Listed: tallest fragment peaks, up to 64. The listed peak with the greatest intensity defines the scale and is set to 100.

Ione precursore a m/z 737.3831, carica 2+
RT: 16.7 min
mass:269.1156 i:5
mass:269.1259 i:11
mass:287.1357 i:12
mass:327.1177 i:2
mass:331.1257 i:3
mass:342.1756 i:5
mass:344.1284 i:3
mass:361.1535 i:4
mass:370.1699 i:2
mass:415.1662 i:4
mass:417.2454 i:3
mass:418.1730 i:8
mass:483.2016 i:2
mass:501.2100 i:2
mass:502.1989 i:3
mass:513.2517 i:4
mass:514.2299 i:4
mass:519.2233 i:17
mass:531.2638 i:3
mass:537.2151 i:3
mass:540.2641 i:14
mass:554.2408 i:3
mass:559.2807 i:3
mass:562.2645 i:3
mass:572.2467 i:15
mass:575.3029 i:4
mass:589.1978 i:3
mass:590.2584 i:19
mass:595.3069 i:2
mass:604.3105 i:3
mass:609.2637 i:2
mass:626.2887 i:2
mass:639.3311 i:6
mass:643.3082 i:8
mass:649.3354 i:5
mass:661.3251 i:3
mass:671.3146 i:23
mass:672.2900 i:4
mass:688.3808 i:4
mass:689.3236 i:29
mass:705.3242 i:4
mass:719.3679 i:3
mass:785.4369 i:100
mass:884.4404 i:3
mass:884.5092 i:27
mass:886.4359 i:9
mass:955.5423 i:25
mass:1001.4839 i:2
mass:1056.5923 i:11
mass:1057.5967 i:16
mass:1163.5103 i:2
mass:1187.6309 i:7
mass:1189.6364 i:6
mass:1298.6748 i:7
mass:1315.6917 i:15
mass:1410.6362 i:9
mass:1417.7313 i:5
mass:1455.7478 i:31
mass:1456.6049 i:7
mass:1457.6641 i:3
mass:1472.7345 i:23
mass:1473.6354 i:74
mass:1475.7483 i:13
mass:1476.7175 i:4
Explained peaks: b3-H2O = 269.13, b3 = 287.14, internal TQM = 361.15, b4 = 418.17, b5-H2O = 501.21, b5-NH3 = 502.20, b5 = 519.22, internal PIEEA = 540.26, a6 = 562.26, b6-H2O = 572.25, y5 = 575.30, b6 = 590.26, internal PIEEAV = 639.33, y12-H2O(2+) = 649.34, b7-H2O = 671.31, y6 = 688.38, b7 = 689.32, y7 = 785.44, y8 = 884.51, y9 = 955.54, y10 = 1056.59, y11 = 1187.63, y12-NH3 = 1298.67, y12 = 1315.69
Peptide call: GTQMTAVPIEEAVK - 99%
PTMs: none
Calculated mass: 1472.7545 Da
Mass error: -1.9 ppm
Backbone bonds with an ion: 8 of 13
From protein: ATP-dependent 6-phosphofructokinase (pfkA, B2UL30)
Location: 322-335
Residues the ladder does not order: G1-T2, E10-K14

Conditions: Material from Akkermansia muciniphila ATCC BAA-835 was analysed. Sample conditions: strain: ATCC BAA-835; treatment: monoculture; medium: BHI base medium; material: cell pellet; time: 24 h. Cleavage enzyme: trypsin. The measurements were made on timsTOF Pro.